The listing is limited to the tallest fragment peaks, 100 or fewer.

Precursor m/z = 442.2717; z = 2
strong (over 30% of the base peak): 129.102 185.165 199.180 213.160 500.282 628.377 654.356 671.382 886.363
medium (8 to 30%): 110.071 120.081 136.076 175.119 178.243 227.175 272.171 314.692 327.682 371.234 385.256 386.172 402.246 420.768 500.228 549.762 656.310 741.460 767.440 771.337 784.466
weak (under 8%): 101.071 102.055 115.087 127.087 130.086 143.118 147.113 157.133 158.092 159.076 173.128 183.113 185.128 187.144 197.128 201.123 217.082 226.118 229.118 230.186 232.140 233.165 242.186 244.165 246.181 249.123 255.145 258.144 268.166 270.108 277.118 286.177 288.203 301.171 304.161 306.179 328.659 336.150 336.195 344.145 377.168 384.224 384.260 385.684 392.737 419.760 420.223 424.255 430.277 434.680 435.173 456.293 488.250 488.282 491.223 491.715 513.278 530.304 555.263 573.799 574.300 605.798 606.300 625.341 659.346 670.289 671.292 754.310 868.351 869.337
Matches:
#1 VLK(+43.01)DLPR [high, 90%]
Monoisotopic mass: 882.5287 Da
Precursor error: +0.2 ppm
Share of listed intensity explained: 41%
Cleavages seen: 6 of 6
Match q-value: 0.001
Protein's organism: Homo sapiens
Order not shown by the fragments: none
Fragment matches: a2 at 185.165, y5-NH3 at 654.356, y4 at 500.282, y5 at 671.382, b2 at 213.160, y3 at 385.256, y1 at 175.119, y6-NH3 at 767.440, y2 at 272.171, y6 at 784.466, y5-NH3++ at 327.682, y6++ at 392.737, y2-NH3 at 255.145, y6-NH3++ at 384.224, internal-DL at 229.118, internal-DL-CO at 201.123, y5++ at 336.195, y1-NH3 at 158.092, b3 at 384.260

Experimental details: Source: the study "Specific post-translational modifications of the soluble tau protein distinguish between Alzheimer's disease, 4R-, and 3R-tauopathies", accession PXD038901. The analysed material came from Homo sapiens. The sample: material: post mortem brain cortex. Digest: trypsin. The instrument in this experiment was Orbitrap Fusion Lumos; ions were fragmented by HCD.